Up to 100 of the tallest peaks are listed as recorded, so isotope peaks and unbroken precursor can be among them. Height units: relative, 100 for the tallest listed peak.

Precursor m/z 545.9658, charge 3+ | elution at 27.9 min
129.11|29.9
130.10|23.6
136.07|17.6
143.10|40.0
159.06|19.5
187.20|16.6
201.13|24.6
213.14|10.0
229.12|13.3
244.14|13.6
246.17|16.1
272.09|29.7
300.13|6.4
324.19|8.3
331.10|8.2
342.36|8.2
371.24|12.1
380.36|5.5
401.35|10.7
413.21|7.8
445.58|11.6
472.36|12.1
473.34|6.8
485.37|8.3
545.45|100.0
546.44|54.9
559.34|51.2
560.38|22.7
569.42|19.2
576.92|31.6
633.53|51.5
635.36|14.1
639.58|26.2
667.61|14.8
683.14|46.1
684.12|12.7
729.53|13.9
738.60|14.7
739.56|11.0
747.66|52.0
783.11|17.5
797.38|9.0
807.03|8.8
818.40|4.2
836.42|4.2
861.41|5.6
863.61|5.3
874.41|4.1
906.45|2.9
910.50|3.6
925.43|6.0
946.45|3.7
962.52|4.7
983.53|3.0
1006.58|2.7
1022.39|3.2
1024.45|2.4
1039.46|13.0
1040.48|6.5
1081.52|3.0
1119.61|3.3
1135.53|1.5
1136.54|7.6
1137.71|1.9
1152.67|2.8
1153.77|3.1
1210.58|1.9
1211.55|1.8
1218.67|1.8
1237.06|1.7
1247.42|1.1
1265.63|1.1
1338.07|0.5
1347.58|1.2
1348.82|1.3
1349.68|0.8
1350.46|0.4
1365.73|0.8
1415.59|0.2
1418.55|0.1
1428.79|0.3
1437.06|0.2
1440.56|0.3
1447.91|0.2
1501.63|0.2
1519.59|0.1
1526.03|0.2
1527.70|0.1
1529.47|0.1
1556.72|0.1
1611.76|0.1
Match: AAEVLINQLDREHK (prob. 0.99)
Matched intensity: 39%
Cleavages seen: 10 of 13
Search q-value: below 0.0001
Protein: Cytoplasmic dynein 2 heavy chain 1 (DYNC2H1, Q8NCM8)
Position in protein: 3171-3184
Taxon: Homo sapiens
Observed mass: 1634.876 Da
Residues the ladder does not order: L9-D10, E12-K14
Matched peaks: y1-H2O (129.11), b2 (143.10), a3 (244.14), b3 (272.09), b4 (371.24), y3 (413.21), y4 (569.42), y9 2+ (576.92), y10 2+ (633.53), y11 2+ (683.14), y12-H2O 2+ (738.60), y12 2+ (747.66), y13 2+ (783.11), y6 (797.38), y7 (925.43), y8 (1039.46), y8 isotope (1040.48), y9-NH3 (1135.53), y9 (1152.67), y10 (1265.63)

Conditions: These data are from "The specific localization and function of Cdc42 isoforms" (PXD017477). This sample is of Homo sapiens origin. The sample: strain: HEK; material: cell lysate; extract: GFP-Trap immunoprecipitation, on-bead trypsin/LysC digest; time: 2 days after transfection. The digesting enzyme was trypsin. Spectra were acquired by HCD fragmentation; the instrument was Orbitrap Fusion. Expect fragment mass errors of up to 0.5 m/z.